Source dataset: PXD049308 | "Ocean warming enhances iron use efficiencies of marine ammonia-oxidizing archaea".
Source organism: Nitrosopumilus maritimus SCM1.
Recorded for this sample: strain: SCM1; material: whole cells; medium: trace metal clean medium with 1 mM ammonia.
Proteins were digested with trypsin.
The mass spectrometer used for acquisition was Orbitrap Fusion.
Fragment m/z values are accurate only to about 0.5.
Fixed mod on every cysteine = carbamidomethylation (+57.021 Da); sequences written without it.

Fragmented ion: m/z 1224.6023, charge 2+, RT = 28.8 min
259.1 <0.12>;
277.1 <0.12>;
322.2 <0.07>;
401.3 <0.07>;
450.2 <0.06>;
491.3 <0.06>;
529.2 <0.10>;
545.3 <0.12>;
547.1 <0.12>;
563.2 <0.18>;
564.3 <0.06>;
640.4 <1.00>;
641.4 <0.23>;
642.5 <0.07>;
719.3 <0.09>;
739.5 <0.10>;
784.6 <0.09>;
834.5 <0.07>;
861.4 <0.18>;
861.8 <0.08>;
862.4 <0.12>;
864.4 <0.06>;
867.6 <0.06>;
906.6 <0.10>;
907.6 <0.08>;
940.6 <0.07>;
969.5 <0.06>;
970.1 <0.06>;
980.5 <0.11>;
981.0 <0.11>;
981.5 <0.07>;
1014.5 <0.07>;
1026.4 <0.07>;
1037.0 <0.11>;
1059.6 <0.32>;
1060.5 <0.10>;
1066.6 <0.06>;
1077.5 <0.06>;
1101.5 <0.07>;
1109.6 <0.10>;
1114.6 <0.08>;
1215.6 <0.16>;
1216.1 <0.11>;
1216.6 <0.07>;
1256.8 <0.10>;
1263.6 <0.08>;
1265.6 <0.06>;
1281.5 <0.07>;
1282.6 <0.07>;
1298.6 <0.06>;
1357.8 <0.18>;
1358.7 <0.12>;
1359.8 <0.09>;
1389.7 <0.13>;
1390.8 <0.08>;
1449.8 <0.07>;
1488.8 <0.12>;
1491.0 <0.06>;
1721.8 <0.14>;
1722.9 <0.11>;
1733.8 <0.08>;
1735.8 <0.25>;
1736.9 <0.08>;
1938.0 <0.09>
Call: LYVGTGATSDSSHLPQDLDSLSGK (probable, 90%)
Modifications: none | Chemical formula: C104H166N28O40 | Calculated mass: 2447.1816 Da | Share of listed intensity explained: 21% | Bond coverage: 6 of 23 | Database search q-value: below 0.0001 | Protein match: Glucose sorbosone dehydrogenase (Nmar_1561, A9A5X9) | Location: 167-190 | Precursor neutral mass: 2447.190 Da | Residues whose order the peaks leave open: L1-Y2, G4-L14, P15-Q16, L18-D19, S20-K24
Ion assignments:
- 1059.6: y10
- 563.2: a6
- 1215.6: precursor-H2O 2+
- 1389.7: b14
- 259.1: b2-H2O
- 277.1: b2
- 1037.0: y21 2+
- 1060.5: y10 M+1
- 719.3: y7
- 1390.8: b14 M+1
- 834.5: y8
- 491.3: y5